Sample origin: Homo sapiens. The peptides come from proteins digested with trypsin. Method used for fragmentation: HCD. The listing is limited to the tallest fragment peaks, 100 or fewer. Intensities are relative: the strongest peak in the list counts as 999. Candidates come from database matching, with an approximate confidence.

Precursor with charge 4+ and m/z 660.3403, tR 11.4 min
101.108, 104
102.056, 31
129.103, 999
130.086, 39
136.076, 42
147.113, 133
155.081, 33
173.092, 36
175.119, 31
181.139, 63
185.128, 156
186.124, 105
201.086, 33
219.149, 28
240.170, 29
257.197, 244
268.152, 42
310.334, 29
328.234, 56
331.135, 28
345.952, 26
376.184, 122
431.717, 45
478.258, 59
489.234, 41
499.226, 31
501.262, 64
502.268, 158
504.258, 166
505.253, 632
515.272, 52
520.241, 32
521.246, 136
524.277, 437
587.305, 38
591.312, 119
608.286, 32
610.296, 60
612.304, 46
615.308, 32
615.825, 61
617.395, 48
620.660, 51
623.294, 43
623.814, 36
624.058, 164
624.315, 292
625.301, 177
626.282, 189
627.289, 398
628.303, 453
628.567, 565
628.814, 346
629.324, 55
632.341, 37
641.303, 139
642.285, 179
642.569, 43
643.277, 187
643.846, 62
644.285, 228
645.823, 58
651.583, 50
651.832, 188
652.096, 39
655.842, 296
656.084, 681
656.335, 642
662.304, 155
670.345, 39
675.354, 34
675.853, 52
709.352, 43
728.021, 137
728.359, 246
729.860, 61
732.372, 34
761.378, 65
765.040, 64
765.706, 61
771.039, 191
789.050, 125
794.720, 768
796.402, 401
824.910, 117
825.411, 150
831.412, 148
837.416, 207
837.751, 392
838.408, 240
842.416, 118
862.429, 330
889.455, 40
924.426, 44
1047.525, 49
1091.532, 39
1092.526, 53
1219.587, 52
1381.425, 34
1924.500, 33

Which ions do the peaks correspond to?
147.113 (y1); 376.184 (y4); 632.341 (y6); 761.378 (y7); 862.429 (y8); 431.717 (y8++); 1047.525 (y10); 524.277 (y10++); 1219.587 (y12); 610.296 (y12++); 645.823 (y13++); 729.860 (y15++); 842.416 (y18++); 1091.532 (y25++); 728.021 (y25+++); 771.039 (y26+++); 794.720 (y27+++); 837.416 (y28+++); 257.197 (b2); 129.103 (b2++); 328.234 (b3); 478.258 (b11++); 796.402 (b19++); 824.910 (b20++); 831.412 (b28+++); 130.086 (y1-NH3); 615.308 (y6-NH3); 515.272 (y10-H2O++); 240.170 (b2-NH3); 101.108 (a1); 655.842 (precursor-H2O++++); 656.084 (precursor-NH3++++); 155.081 (internal-PG); 173.092 (internal-AE-CO); 186.124 (internal-GK); 201.086 (internal-AE); 102.056 (Imm-E); 656.335 (precursor-NH3++++ M+1); 728.359 (y25+++ M+1); 825.411 (b20++ M+1); 837.751 (y28+++ M+1)

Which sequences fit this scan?
KKAEGGGGGGRPGAPAAGDGKTEQKGGDK - 99%